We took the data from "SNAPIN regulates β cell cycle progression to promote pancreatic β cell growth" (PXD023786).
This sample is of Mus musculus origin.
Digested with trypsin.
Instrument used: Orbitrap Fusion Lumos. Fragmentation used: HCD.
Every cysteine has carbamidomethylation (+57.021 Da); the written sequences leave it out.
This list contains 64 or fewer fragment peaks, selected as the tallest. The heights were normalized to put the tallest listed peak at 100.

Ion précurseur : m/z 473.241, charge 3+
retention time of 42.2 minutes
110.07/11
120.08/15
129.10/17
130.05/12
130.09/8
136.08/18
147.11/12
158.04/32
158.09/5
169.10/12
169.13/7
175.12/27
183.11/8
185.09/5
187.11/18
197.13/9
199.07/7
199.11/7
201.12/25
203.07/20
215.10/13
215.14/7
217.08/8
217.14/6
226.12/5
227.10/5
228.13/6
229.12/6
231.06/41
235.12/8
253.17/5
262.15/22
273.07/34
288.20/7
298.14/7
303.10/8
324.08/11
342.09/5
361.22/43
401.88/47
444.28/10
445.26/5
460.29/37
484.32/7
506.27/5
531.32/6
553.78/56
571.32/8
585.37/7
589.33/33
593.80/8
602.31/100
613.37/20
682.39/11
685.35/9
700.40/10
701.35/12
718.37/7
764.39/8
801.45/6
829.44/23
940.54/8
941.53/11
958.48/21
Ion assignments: 175.12 = y1, 288.20 = y2, 764.39 = y6, 553.78 = y9²⁺, 602.31 = y10²⁺, 401.88 = y10³⁺, 215.10 = b2, 158.09 = y1-NH3, 593.80 = y10-NH3²⁺, 187.11 = a2, 136.08 = immonium Y
Best match: VDPGERPESYLR, probability 90%
Modifications: none
Calculated mass: 1416.6997 Da
Intensity explained: 31%
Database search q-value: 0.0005
Source protein: Zinc transporter ZIP6 (Slc39a6, Q8C145)
Location: 494-505
Taxon: Mus musculus
Measured neutral mass: 1416.701 Da
Apparently also in the isolation window: LRITESEEVVSR (3+), giving 262.15 = y2, 361.22 = y3, 460.29 = y4, 484.32 = b4, 589.33 = y5, 613.37 = b5, 718.37 = y6, 829.44 = b7, 958.48 = b8